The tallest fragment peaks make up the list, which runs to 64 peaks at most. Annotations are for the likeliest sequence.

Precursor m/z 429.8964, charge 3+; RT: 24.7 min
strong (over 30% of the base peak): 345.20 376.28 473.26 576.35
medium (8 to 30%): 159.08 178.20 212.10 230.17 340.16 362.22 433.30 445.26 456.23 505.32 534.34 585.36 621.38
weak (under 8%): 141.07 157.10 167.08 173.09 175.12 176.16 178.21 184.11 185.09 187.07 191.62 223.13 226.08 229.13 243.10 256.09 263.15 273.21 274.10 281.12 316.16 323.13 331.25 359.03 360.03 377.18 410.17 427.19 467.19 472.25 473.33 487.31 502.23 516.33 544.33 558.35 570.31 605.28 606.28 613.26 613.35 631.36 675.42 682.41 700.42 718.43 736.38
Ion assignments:
576.35: y3
376.28: y1
230.17: whole tag
505.32: y2
159.08: a2
340.16: internal PNQ
187.07: b2
675.42: y4
558.35: y3-H2O
427.19: internal SPNQ
274.10: b3
487.31: y2-H2O
467.19: b5-H2O
613.26: b6
256.09: b3-H2O
Top candidate: DASPNQVAEK[TMT6plex]
Conf.: near certain
Mods: a TMT 6/10/11-plex tag on K10 | Chemical formula: C51[13C]4H91N14[15N]O20 | Monoisotopic mass: 1286.6669 Da | Precursor error: +0.3 ppm | Explained intensity: 30% | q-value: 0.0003 | Taxon: Mus musculus | Order not fixed by the main ion series: D1-A2, P4-Q6

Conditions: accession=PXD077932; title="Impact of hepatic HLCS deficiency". The origin of the sample is Mus musculus. Experimental condition: run type: fraction series; material: liver; genotype: Hlcs floxed; time: 24 h fasted; tmt mix: eGFP-injected control and iCre-injected Hlcs liver knockout; fraction: 18. Proteolysis: trypsin. For these measurements the instrument was Orbitrap Fusion Lumos and fragmentation was done by HCD.